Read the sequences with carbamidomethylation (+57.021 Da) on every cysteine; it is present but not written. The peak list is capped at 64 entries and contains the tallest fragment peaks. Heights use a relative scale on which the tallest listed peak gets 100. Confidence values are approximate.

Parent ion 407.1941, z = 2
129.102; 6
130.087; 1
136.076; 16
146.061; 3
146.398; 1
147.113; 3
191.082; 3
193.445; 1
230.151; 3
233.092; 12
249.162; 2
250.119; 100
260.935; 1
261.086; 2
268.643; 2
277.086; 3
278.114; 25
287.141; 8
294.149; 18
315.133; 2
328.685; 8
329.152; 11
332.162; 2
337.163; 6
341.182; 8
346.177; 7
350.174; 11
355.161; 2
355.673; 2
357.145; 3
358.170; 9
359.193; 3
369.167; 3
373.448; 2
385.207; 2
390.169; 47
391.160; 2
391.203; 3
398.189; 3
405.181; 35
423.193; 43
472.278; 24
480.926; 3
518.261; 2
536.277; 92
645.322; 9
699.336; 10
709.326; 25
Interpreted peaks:
mz,ion
147.113,y(1) +K
294.149,y(2) +M[+15.9949]
423.193,y(3) +E
536.277,y(4) +I
268.643,y(4)²⁺
699.336,y(5) +Y
350.174,y(5)²⁺
278.114,b(2) +NY
391.203,b(3) +I
129.102,y(1)-H2O
130.087,y(1)-NH3
230.151,y(2)-CH4SO
359.193,y(3)-CH4SO
405.181,y(3)-H2O
472.278,y(4)-CH4SO
518.261,y(4)-H2O
261.086,b(2)-NH3
250.119,a(2)
398.189,precursor-H2O²⁺
277.086,int EM[+15.9949]
390.169,int IEM[+15.9949]
136.076,immonium Y
Match: NYIEM[+15.9949]K
Certainty: 80%
Other candidates: NYLEM[+15.9949]K [15%]
Neutral mass: 812.374 Da

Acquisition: Sample origin: Homo sapiens. The protease here was trypsin. Fragmentation was carried out by HCD.